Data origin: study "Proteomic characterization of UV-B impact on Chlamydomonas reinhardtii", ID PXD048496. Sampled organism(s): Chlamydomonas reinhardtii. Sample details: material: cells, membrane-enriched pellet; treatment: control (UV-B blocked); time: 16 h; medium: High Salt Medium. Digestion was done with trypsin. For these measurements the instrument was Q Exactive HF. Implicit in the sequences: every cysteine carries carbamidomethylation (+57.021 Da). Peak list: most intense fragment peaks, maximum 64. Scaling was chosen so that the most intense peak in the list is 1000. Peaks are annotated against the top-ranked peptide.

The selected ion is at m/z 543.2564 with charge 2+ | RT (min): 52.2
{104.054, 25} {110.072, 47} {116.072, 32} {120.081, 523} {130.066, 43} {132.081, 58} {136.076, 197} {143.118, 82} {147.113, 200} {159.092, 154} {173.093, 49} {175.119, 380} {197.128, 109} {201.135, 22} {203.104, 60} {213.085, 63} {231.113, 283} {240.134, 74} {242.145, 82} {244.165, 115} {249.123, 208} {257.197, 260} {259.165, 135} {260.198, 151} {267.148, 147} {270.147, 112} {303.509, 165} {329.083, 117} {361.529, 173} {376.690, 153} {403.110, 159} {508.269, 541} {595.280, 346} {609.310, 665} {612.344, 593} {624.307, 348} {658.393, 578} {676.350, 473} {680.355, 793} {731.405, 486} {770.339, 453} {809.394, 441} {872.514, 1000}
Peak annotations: 175.12 -> y1 +R | 508.27 -> y3 +WF | 609.31 -> y4 +T | 680.36 -> y5 +A | 809.39 -> y6 +E | 249.12 -> a2 | 120.08 -> imm. F | 159.09 -> imm. W
Possible identities:
  EFEATWFR (0.99)
PTMs: none | Formula: C52H68N12O14 | Calculated monoisotopic mass: 1084.4978 Da | Mass error: +0.4 ppm | Matched intensity: 33% | Cleavages seen: 5 of 7 | Protein match: valine--tRNA ligase (CHLRE_12g537100v5, A0A2K3D577) | Residues: 725-732 | Species: Chlamydomonas reinhardtii | Order not fixed by the main ion series: E1-F2, W6-F7